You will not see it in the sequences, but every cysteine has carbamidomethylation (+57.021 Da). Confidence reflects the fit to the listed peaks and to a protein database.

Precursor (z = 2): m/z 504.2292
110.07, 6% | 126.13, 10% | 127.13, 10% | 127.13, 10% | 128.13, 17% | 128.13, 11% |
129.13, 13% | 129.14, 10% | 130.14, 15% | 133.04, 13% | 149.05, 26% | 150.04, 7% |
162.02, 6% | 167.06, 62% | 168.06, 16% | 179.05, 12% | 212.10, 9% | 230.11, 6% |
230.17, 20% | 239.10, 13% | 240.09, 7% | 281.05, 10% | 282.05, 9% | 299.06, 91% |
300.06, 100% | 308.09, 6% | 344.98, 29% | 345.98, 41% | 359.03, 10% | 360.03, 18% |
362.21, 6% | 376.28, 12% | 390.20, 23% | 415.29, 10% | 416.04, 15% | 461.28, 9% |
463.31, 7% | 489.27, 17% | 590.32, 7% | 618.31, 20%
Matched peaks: none made
Proposed peptides: unidentified

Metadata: The biological source of the sample is Mus musculus. Fragment m/z values are accurate only to about 0.5.